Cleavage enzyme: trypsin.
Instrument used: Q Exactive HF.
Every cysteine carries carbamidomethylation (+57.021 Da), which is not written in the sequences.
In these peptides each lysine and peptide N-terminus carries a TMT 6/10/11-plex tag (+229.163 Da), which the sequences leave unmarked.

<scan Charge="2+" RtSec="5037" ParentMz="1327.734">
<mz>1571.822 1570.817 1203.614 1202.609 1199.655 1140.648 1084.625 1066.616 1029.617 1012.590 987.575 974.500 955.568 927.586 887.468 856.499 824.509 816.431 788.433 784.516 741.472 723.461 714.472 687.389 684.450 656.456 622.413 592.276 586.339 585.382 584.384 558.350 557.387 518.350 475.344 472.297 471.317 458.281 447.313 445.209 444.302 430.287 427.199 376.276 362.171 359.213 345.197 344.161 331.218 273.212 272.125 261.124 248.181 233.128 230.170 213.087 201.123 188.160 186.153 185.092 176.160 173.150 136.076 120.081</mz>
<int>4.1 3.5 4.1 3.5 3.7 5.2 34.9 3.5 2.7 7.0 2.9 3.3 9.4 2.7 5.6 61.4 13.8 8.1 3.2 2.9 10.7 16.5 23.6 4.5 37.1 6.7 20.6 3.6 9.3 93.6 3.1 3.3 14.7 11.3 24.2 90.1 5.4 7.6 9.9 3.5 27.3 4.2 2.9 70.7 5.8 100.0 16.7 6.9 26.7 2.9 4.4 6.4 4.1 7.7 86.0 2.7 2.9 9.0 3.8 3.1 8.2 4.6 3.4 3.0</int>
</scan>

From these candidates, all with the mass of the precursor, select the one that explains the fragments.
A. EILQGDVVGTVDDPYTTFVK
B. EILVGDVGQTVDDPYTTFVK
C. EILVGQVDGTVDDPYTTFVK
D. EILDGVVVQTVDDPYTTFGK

EILVGDVGQTVDDPYTTFVK, option B. Matched b and y ions stand at 14 for A, 18 for B, 16 for C and 6 for D.

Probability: 0.90
Marked peaks:
120.081 imm. F
136.076 imm. Y
185.092 int. DP-CO
201.123 int. TV
213.087 int. DP
230.170 cleaved tag
233.128 int. PY-CO
261.124 int. PY
272.125 int. VGD
331.218 a1
344.161 int. PYT-H2O
359.213 b1
362.171 int. PYT
376.276 y1
444.302 a2
472.297 b2
475.344 y2
557.387 a3
585.382 b3
622.413 y3
656.456 a4
684.450 b4
723.461 y4
741.472 b5
824.509 y5
856.499 b6
955.568 b7
987.575 y6
1012.590 b8
1066.616 y7-H2O
1084.625 y7
1140.648 b9
1199.655 y8
1570.817 b13
1571.822 b13 13C
Probably co-isolated: DLQTEASLDSVLCYDPVAAK (2+), giving y2 447.313, b2 458.281, y3 518.350, b3 586.339, b4 687.389, y5 714.472, b5 816.431, b6 887.468, b7 974.500, b9 1202.609